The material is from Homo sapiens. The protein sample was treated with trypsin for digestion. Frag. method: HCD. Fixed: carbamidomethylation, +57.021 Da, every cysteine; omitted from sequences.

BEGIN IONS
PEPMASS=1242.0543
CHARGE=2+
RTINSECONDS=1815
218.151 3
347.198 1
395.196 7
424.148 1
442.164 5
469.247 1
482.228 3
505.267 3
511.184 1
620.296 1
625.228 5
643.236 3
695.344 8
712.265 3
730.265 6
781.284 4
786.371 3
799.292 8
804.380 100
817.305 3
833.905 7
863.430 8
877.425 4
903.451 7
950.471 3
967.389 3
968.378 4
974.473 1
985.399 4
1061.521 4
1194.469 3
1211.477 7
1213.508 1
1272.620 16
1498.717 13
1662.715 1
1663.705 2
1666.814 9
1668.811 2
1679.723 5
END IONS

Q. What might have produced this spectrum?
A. (-17.03)-QENSSNSSPAPEPNSAVPSDGTEAK
Match probability: 99%
Alternatives: none in contention

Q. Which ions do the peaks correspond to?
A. y2 (218.151), y3 (347.198), PAPE internal (395.196), b4-18 (424.148), b4 (442.164), PNSAV internal (469.247), y5 (505.267), b5-18 (511.184), y6 (620.296), b6-18 (625.228), b6 (643.236), b7-18 (712.265), b7 (730.265), y8-18 (786.371), b8-18 (799.292), y8 (804.380), b8 (817.305), y17^2 (833.905), y18^2 (877.425), y9 (903.451), b10-18 (967.389), b10-17 (968.378), y10 (974.473), b10 (985.399), y11 (1061.521), b12-17 (1194.469), b12 (1211.477), y13 (1272.620), y15 (1498.717), b17-17 (1662.715), b17-17 13C (1663.705), y17 (1666.814), b17 (1679.723)

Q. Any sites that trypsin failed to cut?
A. None were missed.

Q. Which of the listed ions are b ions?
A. b4, b6, b7, b8, b10, b12 and b17.